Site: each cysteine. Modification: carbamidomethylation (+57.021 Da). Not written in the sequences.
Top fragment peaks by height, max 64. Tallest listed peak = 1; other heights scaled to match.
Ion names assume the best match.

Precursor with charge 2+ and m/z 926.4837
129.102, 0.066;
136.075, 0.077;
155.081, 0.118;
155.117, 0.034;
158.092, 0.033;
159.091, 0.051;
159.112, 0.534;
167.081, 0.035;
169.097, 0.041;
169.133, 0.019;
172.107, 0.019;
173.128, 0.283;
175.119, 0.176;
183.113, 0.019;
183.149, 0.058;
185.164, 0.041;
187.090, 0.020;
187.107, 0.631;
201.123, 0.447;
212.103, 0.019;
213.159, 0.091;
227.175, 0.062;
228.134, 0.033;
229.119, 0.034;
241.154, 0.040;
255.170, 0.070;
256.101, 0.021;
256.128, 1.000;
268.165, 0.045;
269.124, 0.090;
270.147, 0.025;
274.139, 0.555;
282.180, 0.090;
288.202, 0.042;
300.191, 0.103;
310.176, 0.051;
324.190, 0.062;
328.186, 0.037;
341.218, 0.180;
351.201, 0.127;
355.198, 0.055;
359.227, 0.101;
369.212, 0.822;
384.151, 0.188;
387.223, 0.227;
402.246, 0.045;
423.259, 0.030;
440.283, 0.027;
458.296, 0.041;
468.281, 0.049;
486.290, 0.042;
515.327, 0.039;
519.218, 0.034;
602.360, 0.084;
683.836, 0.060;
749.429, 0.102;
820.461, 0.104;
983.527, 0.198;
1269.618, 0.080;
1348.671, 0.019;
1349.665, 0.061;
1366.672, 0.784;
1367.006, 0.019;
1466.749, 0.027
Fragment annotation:
Imm-Y: 136.075
int(PG): 155.081
y1-NH3: 158.092
a2: 159.112
b2-H2O: 169.097
int(SL-CO): 173.128
y1: 175.119
int(SL-H2O): 183.113
int(LV-CO): 185.164
b2: 187.107
int(SL): 201.123
int(LV): 213.159
int(IN): 228.134
b3-H2O: 256.128
int(PGN): 269.124
b3: 274.139
int(VSL-H2O): 282.180
y2: 288.202
int(VSL): 300.191
int(INL): 341.218
a4: 359.227
b4-H2O: 369.212
int(PGND): 384.151
b4: 387.223
y3: 402.246
a5: 458.296
b5-H2O: 468.281
b5: 486.290
y4: 515.327
y5: 602.360
y12^2: 683.836
y6: 749.429
y7: 820.461
y8: 983.527
y11: 1269.618
y12-H2O: 1348.671
y12: 1366.672
Top candidate: SVSLVPGNDYAFSINLR 0.99
PTMs: none | Matched intensity: 87% | Bonds covered: 13 of 16 | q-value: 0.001 | Measured neutral mass: 1850.953 Da | Stretches of unproven order: S1-V2, G7-D9

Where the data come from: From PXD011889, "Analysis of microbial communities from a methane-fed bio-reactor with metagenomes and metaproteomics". Experimental condition: organism: bioreactor microbial community (Methylocystis, Pseudoxanthomonas, Meiothermus); treatment: methane with selenate as electron acceptor. Enzyme: trypsin. The fragmentation method was HCD, and the measurements were made on Q Exactive Plus.